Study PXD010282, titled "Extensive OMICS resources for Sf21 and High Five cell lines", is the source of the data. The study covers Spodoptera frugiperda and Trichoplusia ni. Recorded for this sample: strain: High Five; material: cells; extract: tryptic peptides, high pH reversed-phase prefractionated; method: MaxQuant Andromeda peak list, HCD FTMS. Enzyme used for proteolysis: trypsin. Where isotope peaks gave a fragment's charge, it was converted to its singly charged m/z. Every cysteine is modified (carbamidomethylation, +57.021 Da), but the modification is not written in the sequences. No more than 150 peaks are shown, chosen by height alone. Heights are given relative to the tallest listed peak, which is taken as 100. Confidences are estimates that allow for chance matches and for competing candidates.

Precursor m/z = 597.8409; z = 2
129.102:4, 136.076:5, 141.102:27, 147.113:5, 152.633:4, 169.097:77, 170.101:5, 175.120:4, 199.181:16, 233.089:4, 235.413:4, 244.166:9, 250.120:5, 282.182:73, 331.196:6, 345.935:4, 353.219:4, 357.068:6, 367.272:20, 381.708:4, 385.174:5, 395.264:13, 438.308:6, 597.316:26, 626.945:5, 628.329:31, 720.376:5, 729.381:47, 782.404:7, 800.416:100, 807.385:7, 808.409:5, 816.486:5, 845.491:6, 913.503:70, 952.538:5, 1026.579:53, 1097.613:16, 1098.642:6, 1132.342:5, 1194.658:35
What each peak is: 129.102 (y1-H2O), 141.102 (a2), 147.113 (y1), 169.097 (b2), 170.101 (b2 isotope), 244.166 (y2), 282.182 (b3), 331.196 (y3), 367.272 (a4), 385.174 (internal PEAS), 395.264 (b4), 628.329 (y6), 729.381 (y7), 782.404 (y8-H2O), 800.416 (y8), 913.503 (y9), 1026.579 (y10), 1097.613 (y11)
Leading candidate: PALIATPEASPK (99%)
Modified residues: none
Formula: C54H91N13O17
Monoisotopic mass: 1193.6656 Da
Intensity explained: 76%
Measured neutral mass: 1193.667 Da